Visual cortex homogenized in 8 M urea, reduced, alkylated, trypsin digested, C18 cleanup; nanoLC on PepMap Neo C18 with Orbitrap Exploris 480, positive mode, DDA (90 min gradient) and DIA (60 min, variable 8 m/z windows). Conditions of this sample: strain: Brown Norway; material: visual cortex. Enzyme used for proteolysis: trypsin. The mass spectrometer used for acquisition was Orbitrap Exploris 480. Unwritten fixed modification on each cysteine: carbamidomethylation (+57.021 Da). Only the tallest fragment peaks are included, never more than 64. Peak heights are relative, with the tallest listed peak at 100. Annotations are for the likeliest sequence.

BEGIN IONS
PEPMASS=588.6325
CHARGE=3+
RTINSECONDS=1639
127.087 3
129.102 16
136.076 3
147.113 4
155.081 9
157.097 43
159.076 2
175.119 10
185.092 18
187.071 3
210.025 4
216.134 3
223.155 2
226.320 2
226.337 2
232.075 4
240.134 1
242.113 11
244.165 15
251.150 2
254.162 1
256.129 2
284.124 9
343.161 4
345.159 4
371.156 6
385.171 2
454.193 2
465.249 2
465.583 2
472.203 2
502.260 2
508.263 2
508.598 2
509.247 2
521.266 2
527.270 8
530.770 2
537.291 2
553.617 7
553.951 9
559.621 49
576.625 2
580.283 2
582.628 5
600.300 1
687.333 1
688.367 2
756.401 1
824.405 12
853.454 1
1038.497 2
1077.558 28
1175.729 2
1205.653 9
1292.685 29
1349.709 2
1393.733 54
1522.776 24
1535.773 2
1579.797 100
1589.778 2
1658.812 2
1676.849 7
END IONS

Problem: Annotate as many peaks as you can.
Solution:
175.119: y1
509.247: y5
580.283: y6
824.405: y8
1077.558: y10
1205.653: y11
1292.685: y12
1393.733: y13
1522.776: y14
508.263: y14 3+
1579.797: y15
527.270: y15 3+
1676.849: y16
559.621: y16 3+
185.092: b2
242.113: b3
371.156: b4
472.203: b5
687.333: b7
1589.778: b16
530.770: y10-NH3 2+
688.367: y13-H2O 2+
454.193: b5-H2O
157.097: a2
343.161: a4
582.628: p-H2O 3+
127.087: int(PG-CO)
155.081: int(PG)
159.076: int(GE-CO)
187.071: int(GE)
216.134: int(SK)
254.162: int(PR)
284.124: int(PGE)
385.171: int(PGET)
600.300: int(PGETSK)
136.076: imm(Y)
508.598: y14 3+ isotope

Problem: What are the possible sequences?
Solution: SPGETSKPRPFAGGGYR
Estimated confidence: near certain, 99%